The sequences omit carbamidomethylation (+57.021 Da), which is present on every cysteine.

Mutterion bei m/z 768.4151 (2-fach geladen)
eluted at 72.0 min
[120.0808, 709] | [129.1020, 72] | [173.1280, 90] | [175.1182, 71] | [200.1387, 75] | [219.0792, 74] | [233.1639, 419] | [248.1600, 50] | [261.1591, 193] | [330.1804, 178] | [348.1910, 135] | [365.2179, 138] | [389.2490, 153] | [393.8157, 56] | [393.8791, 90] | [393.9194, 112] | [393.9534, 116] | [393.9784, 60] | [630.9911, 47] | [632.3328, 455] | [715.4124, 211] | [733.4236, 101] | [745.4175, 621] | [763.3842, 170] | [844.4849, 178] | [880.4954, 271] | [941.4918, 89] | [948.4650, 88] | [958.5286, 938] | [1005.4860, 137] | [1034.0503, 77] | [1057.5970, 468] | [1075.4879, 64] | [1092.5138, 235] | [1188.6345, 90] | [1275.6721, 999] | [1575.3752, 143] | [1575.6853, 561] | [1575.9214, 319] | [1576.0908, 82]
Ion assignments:
y1	175.1182
y3	389.2490
y6	632.3328
y7	745.4175
y8	844.4849
y9	958.5286
y10	1057.5970
y11	1188.6345
y12	1275.6721
b2	261.1591
b3	348.1910
b3-H2O	330.1804
a2	233.1639
internal SM	219.0792
imm(F)	120.0808
Putative IDs:
* FISMVNVLGADTLR 99%
Modified residues: none
Monoisotopic mass: 1534.8177 Da
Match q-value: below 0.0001
Order not shown by the fragments: F1-I2, G9-D11, T12-L13

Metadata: The material is from Schistosoma mansoni. Conditions of this sample: material: esophageal fragment of adult worm; time: adult, 45 days after mouse infection. The protein sample was treated with trypsin for digestion. Tandem mass spectra were obtained on Q Exactive HF.